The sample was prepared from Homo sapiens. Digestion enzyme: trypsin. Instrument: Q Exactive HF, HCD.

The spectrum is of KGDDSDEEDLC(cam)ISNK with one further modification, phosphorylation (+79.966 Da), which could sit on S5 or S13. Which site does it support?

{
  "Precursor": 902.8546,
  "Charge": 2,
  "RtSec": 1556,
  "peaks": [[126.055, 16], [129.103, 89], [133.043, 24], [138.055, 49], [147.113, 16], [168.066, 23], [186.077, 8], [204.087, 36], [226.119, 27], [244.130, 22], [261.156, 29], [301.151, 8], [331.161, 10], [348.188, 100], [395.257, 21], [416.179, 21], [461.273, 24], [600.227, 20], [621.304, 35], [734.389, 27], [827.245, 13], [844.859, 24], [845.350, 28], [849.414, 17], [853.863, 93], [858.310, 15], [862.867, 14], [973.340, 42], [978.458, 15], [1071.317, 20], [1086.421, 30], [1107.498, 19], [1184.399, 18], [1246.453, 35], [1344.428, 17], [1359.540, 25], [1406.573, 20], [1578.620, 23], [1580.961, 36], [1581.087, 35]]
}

The location is S5: KGDDS(ph)DEEDLC(cam)ISNK. What is seen for y3 at 348.188, y5 at 621.304 and y6 at 734.389 fits S5 and does not fit S13.

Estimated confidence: firm, 99%
Peak assignments: 129.103 = y1-H2O | 133.043 = immonium C(cam) | 147.113 = y1 | 244.130 = y2-NH3 | 261.156 = y2 | 301.151 = b3 | 331.161 = y3-NH3 | 348.188 = y3 | 416.179 = b4 | 461.273 = y4 | 600.227 = b6-H3PO4 | 621.304 = y5 | 734.389 = y6 | 827.245 = b7 | 849.414 = y7 | 853.863 = precursor-H3PO4²⁺ | 858.310 = b8-H3PO4 | 973.340 = b9-H3PO4 | 978.458 = y8 | 1071.317 = b9 | 1086.421 = b10-H3PO4 | 1107.498 = y9 | 1184.399 = b10 | 1246.453 = b11-H3PO4 | 1344.428 = b11 | 1359.540 = b12-H3PO4 | 1406.573 = y12-H3PO4 | 1578.620 = y14-H3PO4